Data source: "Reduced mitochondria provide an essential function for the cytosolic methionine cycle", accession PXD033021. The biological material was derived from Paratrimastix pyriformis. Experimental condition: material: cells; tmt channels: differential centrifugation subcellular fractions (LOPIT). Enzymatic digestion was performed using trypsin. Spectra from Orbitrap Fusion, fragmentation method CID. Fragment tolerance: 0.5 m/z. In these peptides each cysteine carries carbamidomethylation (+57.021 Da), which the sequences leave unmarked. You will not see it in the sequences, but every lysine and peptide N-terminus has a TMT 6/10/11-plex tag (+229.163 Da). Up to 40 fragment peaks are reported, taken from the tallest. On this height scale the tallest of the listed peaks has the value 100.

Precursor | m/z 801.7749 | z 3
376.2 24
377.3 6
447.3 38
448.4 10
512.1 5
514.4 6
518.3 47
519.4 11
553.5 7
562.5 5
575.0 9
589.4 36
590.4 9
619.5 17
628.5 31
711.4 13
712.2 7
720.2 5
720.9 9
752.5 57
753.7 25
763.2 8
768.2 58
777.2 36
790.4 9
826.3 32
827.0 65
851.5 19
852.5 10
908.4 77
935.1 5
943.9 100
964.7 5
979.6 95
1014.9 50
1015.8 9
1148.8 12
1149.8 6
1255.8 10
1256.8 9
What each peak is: y1+ +K 376.2, y2+ +A 447.3, y3+ +A 518.3, y4+ +A 589.4, y5+ +Y 752.5, y6+ +V 851.5, y7+ +L 964.7, y9+ +PS 1148.8, y9++ 575.0, b2+ +FH 514.4, b9+ 1255.8, b9++ 628.5, b11++ +PS 720.2, b12++ +L 777.2, b13++ +V 826.3, b14++ +Y 908.4, b15++ +A 943.9, b17++ +AA 1014.9, b9-H2O++ 619.5, a4+ or b11-H2O++ 711.4, y13++ or b12-H2O++ 768.2, y2+ iso1 448.4, y3+ iso1 519.4, y4+ iso1 590.4, y6+ iso1 852.5, y9+ iso1 1149.8, b9+ iso1 1256.8
Putative peptide: FHPQEATTNPSLVYAAAK
Match probability: 99%
Mods: only the fixed ones
Elemental formula: C104[13C]8H173N25[15N]2O31
Calculated monoisotopic mass: 2402.3000 Da
Matched intensity: 74%
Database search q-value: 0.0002
Source protein: Transaldolase (PAPYR_925, A0ABQ8UW30)
Location: 517-534
Measured neutral mass: 2402.303 Da
Order taken from the database: F1-H2, P3-N9, P10-S11